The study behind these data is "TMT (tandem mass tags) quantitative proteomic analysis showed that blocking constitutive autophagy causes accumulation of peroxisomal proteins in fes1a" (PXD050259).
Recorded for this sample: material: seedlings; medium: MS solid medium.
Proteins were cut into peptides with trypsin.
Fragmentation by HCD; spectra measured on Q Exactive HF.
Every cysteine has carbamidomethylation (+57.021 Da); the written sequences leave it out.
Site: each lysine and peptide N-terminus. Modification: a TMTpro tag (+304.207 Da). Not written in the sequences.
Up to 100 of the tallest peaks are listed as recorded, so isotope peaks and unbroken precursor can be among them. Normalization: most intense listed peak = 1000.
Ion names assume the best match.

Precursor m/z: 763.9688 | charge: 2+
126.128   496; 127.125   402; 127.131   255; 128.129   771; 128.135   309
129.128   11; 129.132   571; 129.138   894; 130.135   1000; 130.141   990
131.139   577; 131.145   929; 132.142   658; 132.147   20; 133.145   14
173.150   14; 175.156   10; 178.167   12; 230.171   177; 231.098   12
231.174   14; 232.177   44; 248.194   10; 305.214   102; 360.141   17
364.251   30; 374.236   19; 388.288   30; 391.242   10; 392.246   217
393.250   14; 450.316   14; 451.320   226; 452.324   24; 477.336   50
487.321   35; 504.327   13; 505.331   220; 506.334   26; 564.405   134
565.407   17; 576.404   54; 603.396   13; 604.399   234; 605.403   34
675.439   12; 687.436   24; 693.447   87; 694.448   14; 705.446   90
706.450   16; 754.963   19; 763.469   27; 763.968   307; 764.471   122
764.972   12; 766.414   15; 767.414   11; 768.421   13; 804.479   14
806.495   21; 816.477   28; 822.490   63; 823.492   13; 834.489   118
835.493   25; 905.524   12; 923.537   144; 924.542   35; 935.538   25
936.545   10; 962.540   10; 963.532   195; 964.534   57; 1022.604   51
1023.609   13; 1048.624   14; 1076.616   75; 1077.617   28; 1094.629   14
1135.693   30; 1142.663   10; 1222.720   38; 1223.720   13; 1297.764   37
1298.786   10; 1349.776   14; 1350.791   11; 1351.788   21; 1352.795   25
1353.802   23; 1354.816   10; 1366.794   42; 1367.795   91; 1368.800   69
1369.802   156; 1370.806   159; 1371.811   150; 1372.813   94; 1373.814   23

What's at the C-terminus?
Residue: lysine (K).

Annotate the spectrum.
451.320 is y1 +K | 564.405 is y2 +L | 693.447 is y3 +E | 822.490 is y4 +E | 923.537 is y5 +T | 1022.604 is y6 +V | 1135.693 is y7 +L | 392.246 is b1 +S | 505.331 is b2 +L | 604.399 is b3 +V | 705.446 is b4 +T | 834.489 is b5 +E | 963.532 is b6 +E | 1076.616 is b7 +L | 675.439 is y3-H2O | 804.479 is y4-H2O | 905.524 is y5-H2O | 487.321 is b2-H2O | 687.436 is b4-H2O | 816.477 is b5-H2O | 364.251 is a1 | 477.336 is a2 | 576.404 is a3 | 806.495 is a5 | 935.538 is a6 | 1048.624 is a7 | 754.963 is prec-H2O²⁺ | 763.968 is prec²⁺ | 231.098 is internal TE | 360.141 is internal TEE | 305.214 is tag ion | 126.128 is reporter | 127.125 is reporter | 127.131 is reporter | 128.129 is reporter | 128.135 is reporter | 129.128 is reporter | 129.132 is reporter | 129.138 is reporter | 130.135 is reporter | 130.141 is reporter | 131.139 is reporter | 131.145 is reporter | 132.142 is reporter | 132.147 is reporter | 133.145 is reporter | 393.250 is b1+i | 452.324 is y1+i | 506.334 is b2+i | 565.407 is y2+i | 605.403 is b3+i | 694.448 is y3+i | 706.450 is b4+i | 764.471 is prec²⁺+i | 764.972 is prec²⁺+2i | 823.492 is y4+i | 835.493 is b5+i | 924.542 is y5+i | 936.545 is a6+i | 964.534 is b6+i | 1023.609 is y6+i | 1077.617 is b7+i

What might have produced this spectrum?
SLVTEELK
P(correct): 99%

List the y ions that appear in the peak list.
y1, y2, y3, y4, y5, y6 and y7.

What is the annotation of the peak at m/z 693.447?
m/z 693.447 is y3: the last 3 residues (ELK), charge 1+.